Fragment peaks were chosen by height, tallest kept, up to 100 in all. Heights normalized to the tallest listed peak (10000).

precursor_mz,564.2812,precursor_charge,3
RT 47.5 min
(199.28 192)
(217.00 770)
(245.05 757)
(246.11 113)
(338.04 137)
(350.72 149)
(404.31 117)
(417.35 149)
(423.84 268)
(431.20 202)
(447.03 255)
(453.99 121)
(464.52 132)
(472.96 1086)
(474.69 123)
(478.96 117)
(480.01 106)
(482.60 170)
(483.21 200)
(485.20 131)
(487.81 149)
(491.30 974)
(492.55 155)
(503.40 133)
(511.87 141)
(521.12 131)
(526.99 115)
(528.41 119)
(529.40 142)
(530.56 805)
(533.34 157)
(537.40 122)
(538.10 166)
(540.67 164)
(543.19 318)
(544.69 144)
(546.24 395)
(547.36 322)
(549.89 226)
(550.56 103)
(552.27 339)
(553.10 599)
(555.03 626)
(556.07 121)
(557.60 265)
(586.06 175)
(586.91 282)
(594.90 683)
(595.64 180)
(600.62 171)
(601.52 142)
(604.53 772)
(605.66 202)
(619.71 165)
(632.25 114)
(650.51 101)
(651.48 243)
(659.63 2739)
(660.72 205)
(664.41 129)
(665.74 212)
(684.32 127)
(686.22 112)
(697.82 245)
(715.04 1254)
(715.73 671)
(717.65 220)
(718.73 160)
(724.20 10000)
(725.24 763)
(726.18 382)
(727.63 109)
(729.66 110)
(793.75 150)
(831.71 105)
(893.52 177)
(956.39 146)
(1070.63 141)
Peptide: DEEEEDVKLLSISGK
ID confidence: 99%
Elemental formula: C71H119N17O30; Calculated monoisotopic mass: 1689.8309 Da; Backbone bonds with an ion: 8 of 14; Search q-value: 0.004; Observed mass: 1689.822 Da; Residues the ladder does not order: D1-E2, V7-K8, S11-K15
Peak assignments: 491.30 [y5+], 604.53 [y6+], 717.65 [y7+], 472.96 [y9++], 530.56 [y10++], 594.90 [y11++], 659.63 [y12++], 724.20 [y13++], 245.05 [b2+], 715.04 [y13-H2O++], 217.00 [a2+], 605.66 [y6+ M+1]

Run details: Sample origin: Homo sapiens. The protease used was trypsin. Spectra were recorded on LTQ Orbitrap Velos using CID fragmentation. Low-resolution MS/MS; allow 0.5 m/z on fragment masses.